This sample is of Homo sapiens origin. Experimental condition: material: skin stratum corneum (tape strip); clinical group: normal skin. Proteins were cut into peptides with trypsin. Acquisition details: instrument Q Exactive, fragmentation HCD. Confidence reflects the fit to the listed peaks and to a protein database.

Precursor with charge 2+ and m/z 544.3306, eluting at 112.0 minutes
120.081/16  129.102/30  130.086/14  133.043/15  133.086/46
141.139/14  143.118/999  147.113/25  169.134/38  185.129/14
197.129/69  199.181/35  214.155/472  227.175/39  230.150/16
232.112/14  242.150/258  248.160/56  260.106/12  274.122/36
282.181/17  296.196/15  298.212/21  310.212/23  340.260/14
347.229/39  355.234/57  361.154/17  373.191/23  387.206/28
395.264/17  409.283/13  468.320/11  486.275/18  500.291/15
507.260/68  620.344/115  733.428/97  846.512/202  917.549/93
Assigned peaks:
129.102 → y1-18
130.086 → y1-17
133.043 → immonium C(cam)
143.118 → a1
147.113 → y1
185.129 → int AL
199.181 → int LI-28
214.155 → a2
227.175 → int LI
230.150 → y2-18
232.112 → int C[Carbamidomethyl]V-28
242.150 → b2
248.160 → y2
260.106 → int C[Carbamidomethyl]V
274.122 → int LC[Carbamidomethyl]
298.212 → int ALI
340.260 → int LIL
347.229 → y3
355.234 → b3
361.154 → int C[Carbamidomethyl]VT
373.191 → int LC[Carbamidomethyl]V
387.206 → int ILC[Carbamidomethyl]
468.320 → b4
486.275 → int ILC[Carbamidomethyl]V
500.291 → int LILC[Carbamidomethyl]
507.260 → y4
620.344 → y5
733.428 → y6
846.512 → y7
917.549 → y8
ID: [Carbamidomethyl]-LALILC[Carbamidomethyl]VTK
P(correct): 85%
Monoisotopic mass: 1086.6471 Da
Precursor mass error: -0.4 ppm
Explained intensity: 91%
Bond coverage: 8 of 8
Organism: Homo sapiens
Observed mass: 1086.647 Da